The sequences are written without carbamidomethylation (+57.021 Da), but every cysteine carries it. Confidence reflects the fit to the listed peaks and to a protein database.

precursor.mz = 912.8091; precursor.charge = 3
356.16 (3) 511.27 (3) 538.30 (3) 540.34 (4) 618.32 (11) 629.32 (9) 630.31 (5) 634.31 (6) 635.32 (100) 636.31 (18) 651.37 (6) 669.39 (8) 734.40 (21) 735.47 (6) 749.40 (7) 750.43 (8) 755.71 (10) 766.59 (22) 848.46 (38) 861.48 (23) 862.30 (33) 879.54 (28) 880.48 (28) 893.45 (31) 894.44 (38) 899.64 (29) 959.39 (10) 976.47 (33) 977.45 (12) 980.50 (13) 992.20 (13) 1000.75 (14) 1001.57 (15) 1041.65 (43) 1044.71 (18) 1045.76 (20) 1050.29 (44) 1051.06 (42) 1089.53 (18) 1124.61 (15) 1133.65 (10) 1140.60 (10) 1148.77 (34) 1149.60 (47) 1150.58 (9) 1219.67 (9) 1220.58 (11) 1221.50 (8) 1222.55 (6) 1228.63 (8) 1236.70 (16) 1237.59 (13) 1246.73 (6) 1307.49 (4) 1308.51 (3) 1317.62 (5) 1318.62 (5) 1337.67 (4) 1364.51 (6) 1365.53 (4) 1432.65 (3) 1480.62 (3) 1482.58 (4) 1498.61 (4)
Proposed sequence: EK(+6)PYFPIPEEYTFIQNVPLEDR(+6), almost certain
Modified residues: a heavy SILAC label on K2 and a heavy SILAC label on R22 | Chemical formula: C116[13C]12H186N28O38 | Bond coverage: 7 of 21 | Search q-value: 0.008 | From protein: Heterogeneous nuclear ribonucleoprotein U (HNRNPU, Q00839) | Position in protein: 463-484 | Stretches of unproven order: E1-Y11, F13-I14, L19-R22
Fragment annotation: y4 (538.30), y5-NH3 (618.32), y5 (635.32), y5 13C (636.31), y11++ (669.39), y6 (734.40), y6 13C (735.47), b6-H2O (750.43), y7 (848.46), y8-NH3 (959.39), y8 (976.47), y8 13C (977.45), y9 or b9-H2O (1089.53), y10-NH3 or b10-NH3 (1219.67), y10 (1236.70), y10 13C (1237.59), y11 (1337.67)

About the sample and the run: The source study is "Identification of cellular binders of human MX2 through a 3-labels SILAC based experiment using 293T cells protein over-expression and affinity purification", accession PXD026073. Organism: Homo sapiens. Proteins were cut into peptides with trypsin. The mass spectrometer was LTQ Orbitrap Velos. Fragment masses are of low resolution, good to about 0.5 m/z.